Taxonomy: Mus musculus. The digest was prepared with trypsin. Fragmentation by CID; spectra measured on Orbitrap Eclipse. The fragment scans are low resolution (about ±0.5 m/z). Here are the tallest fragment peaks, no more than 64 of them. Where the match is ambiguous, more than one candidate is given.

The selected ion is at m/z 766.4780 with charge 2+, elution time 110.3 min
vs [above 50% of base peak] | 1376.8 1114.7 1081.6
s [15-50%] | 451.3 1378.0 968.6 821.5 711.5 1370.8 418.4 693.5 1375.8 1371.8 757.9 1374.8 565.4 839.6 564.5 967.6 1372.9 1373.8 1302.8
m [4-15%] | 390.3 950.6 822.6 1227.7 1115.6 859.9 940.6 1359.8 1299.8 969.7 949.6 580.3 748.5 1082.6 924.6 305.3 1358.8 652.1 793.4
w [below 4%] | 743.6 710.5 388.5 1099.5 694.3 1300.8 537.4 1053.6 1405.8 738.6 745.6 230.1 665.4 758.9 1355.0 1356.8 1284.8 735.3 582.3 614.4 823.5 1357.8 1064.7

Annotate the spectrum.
[(1114.7, "y6"), (1081.6, "b6"), (451.3, "y1"), (968.6, "b5"), (821.5, "b4"), (711.5, "y3"), (418.4, "b1"), (693.5, "b3"), (757.9, "prec-H2O++"), (565.4, "b2"), (839.6, "y4"), (564.5, "y2"), (967.6, "y5"), (390.3, "a1"), (950.6, "b5-H2O or y5-NH3"), (1115.6, "y6 M+1"), (940.6, "a5"), (969.7, "b5 M+1"), (949.6, "y5-H2O"), (1082.6, "b6 M+1"), (694.3, "b3 M+1"), (537.4, "a2"), (665.4, "a3"), (1064.7, "b6-NH3")]

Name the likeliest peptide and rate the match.
(+304.21)-LFQQFLK(+304.21)
Confidence in the match: 0.99

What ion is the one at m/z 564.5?
Peak m/z 564.5 -> y2: the last 2 residues (LK), charge 1+.

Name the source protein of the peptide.
Rhodopsin kinase GRK1 (Grk1, Q9WVL4), residues 71 to 77.

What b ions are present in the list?
b1, b2, b3, b4, b5 and b6.

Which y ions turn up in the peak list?
y1, y2, y3, y4, y5 and y6.